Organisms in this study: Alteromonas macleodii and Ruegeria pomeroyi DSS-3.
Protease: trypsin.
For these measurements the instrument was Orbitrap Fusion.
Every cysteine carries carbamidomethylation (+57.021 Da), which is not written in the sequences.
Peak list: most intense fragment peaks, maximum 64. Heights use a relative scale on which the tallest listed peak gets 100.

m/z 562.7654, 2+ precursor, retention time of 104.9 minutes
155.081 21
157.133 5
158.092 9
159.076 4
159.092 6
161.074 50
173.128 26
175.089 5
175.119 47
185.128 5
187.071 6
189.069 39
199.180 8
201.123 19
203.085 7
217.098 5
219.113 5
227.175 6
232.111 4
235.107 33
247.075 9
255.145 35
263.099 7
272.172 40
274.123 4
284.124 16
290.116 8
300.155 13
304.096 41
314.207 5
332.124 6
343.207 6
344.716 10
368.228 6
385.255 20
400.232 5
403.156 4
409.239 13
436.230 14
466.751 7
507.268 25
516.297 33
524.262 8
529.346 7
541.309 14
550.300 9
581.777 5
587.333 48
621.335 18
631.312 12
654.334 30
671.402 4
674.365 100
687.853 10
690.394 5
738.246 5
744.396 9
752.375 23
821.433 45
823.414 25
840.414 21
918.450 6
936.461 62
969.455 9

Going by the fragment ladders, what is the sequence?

The uncharged mass of the precursor at m/z 562.7654 (2+) is 1123.516 Da.

y ions, from the C-terminus, starting at water plus a proton (19.018):
y1 175.119: +156.101 = R
y2 272.172: +97.053 = P
y3 385.255: +113.083 = L/I
y4 516.297: +131.042 = M
y5 587.333: +71.036 = A
y6 674.365: +87.032 = S
y7 821.433: +147.068 = F
y8 936.461: +115.028 = D
Gap from the last y ion to MH+: 188.06 = a gap that could be G + M, or S + T

The b series goes from the N-terminus, and its starting value is a proton (1.007):
b2 189.069: +188.062 = a gap that could be G + M, or S + T
b3 304.096: +115.027 = D

Partial sequence: [gap 188.062]DFSAMLPR. L = Leu or Ile.

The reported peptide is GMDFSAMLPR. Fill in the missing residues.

Gap 188.062 -> GM (188.062)
Peptide mass: 1123.515 Da (calculated).

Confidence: 99%
Labelled peaks: {"y1-NH3": 158.09, "int(SA)": 159.08, "a2": 161.07, "int(AM-CO)": 175.09, "y1": 175.12, "b2": 189.07, "int(AM)": 203.09, "int(FS-H2O)": 217.10, "int(FS)": 235.11, "int(MD)": 247.08, "y2-NH3": 255.15, "y2": 272.17, "int(SAM)": 290.12, "b3": 304.10, "y3-NH3": 368.23, "y3": 385.26, "y4": 516.30, "y5": 587.33, "y6": 674.37, "y7": 821.43, "y8-H2O": 918.45, "y8": 936.46}
Likely interfering peptide: ADIAMAFLDR/2 at m/z 561.78, with b2 187.07, b3 300.16, y4 550.30, y5 621.34, y6 752.38, y7 823.41